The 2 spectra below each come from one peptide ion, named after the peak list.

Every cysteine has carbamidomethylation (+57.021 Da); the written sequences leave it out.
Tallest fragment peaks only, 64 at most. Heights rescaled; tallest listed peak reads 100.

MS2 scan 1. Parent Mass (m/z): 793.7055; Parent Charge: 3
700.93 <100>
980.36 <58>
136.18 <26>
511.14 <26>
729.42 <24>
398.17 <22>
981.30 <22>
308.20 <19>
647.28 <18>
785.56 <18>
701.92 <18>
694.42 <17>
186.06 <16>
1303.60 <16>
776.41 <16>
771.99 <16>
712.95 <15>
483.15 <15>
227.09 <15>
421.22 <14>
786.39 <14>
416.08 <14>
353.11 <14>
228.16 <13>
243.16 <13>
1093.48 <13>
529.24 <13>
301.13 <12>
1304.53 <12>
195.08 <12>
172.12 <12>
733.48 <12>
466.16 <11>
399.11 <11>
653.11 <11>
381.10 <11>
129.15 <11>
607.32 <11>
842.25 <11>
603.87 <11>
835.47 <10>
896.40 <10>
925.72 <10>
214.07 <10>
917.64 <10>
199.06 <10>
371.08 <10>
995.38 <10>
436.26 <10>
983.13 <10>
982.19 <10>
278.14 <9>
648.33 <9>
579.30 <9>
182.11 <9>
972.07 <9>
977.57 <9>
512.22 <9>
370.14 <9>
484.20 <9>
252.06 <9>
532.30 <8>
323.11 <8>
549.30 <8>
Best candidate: EDGNILGHKLEYNYNSHNVY
Match confidence: probable, 90%
Not ruled out: none in contention
PTMs: none
Calculated monoisotopic mass: 2378.0927 Da
Matched intensity: 16%
Observed mass: 2378.095 Da
Peptide ends: one end was not made by the enzyme
Annotation:
136.18	imm. Y
182.11	y(1)
227.09	b(2)-H2O
398.17	b(4)-H2O
416.08	b(4)
511.14	b(5)-H2O
529.24	b(5)
532.30	y(4)
603.87	b(11) 2+
896.40	y(7)

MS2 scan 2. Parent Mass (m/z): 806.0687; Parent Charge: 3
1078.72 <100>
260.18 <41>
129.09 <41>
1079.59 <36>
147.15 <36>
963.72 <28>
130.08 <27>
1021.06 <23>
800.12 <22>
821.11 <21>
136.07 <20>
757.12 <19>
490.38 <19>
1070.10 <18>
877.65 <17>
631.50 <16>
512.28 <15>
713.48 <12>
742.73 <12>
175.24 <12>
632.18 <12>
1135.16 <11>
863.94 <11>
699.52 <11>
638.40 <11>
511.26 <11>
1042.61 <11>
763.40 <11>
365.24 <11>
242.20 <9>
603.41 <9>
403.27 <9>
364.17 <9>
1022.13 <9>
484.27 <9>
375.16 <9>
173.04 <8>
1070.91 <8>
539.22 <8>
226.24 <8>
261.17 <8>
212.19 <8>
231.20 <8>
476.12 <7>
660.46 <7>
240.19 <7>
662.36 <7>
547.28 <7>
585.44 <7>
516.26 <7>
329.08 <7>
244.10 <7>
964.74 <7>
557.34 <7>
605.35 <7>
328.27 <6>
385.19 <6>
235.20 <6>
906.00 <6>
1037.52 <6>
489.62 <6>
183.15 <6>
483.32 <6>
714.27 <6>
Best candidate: RGTSPRPPEGGLGYSQLGDDDLK isolated at M+1
Match confidence: confident, 99%
Not ruled out: none in contention
PTMs: none
Calculated monoisotopic mass: 2414.1826 Da
Matched intensity: 56%
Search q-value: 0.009
Observed mass: 2415.184 Da (M+1 peak)
Annotation:
129.09	a(1) or y(1)-H2O
136.07	imm. Y
147.15	y(1)
242.20	y(2)-H2O
260.18	y(2)
328.27	b(6) 2+
365.24	b(11) 3+
375.16	y(3)
385.19	b(4)-NH3
490.38	y(4)
603.41	b(12) 2+
605.35	y(5)
632.18	b(13) 2+
638.40	b(6)-NH3
713.48	b(14) 2+
757.12	b(15) 2+
800.12	parent-H2O 3+
821.11	b(16) 2+
877.65	b(17) 2+
906.00	b(18) 2+
963.72	b(19) 2+
1021.06	b(20) 2+
1078.72	b(21) 2+
1135.16	b(22) 2+

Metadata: Sampled organism(s): Homo sapiens. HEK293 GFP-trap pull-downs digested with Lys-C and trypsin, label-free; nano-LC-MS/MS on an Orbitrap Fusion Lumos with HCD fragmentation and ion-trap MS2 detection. The enzyme used for digestion was trypsin. Recorded on Orbitrap Fusion Lumos. MS2 resolution: low (0.5 m/z tolerance).